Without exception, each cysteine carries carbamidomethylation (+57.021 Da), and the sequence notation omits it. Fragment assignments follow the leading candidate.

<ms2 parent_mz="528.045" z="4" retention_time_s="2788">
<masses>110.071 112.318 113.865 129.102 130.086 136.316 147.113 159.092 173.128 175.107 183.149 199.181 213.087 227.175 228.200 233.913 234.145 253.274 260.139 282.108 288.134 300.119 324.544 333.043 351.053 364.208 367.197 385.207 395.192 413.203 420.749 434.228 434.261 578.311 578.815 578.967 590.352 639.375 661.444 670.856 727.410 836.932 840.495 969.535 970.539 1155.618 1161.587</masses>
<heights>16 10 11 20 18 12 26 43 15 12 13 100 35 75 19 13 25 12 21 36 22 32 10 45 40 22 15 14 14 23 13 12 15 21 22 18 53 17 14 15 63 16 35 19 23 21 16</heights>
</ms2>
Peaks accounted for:
a2	199.181
b2	227.175
y7	727.410
y6	590.352
imm. W	159.092
internal PDS-H2O	282.108
internal PD	213.087
y8	840.495
internal PDS	300.119
y1	147.113
y2	234.145
internal LPDS	413.203
y9 13C	970.539
y10(2+) 13C	578.815
y7(2+)	364.208
internal TW	288.134
y10	1155.618
internal TW-CO	260.139
y10(2+)	578.311
y1-H2O	129.102
y9	969.535
y1-NH3	130.086
b6	639.375
y15(2+)	836.932
imm. H	110.071
y4	434.261
y8(2+)	420.749
Peptide candidates:
1. LLLPDSLTTWEIHGVSLSK | 99%
PTMs: none
Formula: C97H157N23O29
Theoretical neutral mass: 2108.1518 Da
Bond coverage: 11 of 18
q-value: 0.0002

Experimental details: Proteins were subjected to digestion with trypsin. Mass spectrometer used: Q Exactive.